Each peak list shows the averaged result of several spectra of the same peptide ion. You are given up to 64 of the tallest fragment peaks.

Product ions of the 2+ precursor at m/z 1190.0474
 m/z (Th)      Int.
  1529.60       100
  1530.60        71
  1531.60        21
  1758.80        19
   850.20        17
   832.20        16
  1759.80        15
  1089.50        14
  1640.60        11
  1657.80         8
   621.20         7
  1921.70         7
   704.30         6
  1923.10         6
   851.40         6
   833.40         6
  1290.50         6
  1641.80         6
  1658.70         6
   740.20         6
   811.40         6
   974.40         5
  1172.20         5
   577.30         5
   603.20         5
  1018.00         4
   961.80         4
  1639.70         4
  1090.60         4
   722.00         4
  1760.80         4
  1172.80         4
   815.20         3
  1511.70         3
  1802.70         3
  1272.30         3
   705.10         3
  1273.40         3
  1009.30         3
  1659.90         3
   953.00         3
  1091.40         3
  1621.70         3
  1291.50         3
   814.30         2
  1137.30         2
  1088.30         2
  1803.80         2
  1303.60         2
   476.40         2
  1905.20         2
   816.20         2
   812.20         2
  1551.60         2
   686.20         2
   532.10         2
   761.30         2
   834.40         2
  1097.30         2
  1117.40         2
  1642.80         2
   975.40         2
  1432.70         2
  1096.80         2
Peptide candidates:
- DASALYTQPEDVDYAYTELSK | 0.99
Molecular formula: C105H155N23O40
Peak identities:
y13: 1529.60
y13 isotope: 1530.60
y15: 1758.80
b8: 850.20
b8-H2O: 832.20
y15 isotope: 1759.80
y9: 1089.50
y14-NH3: 1640.60
y14: 1657.80
b6: 621.20
y16: 1921.70
b7-H2O: 704.30
b12: 1290.50
y14 isotope: 1658.70
y6: 740.20
y7: 811.40
y8: 974.40
y5: 577.30
b6-H2O: 603.20
y17^2: 1018.00
y9 isotope: 1090.60
y13-H2O: 1511.70
b16: 1802.70
b15-H2O: 1621.70
b12 isotope: 1291.50
b16 isotope: 1803.80
y11: 1303.60
y4: 476.40
b14-NH3: 1551.60
y8 isotope: 975.40

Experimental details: The analysed material came from Escherichia coli. Fragmentation | CID. Fragments were measured at unit resolution, so match them within 0.5 m/z.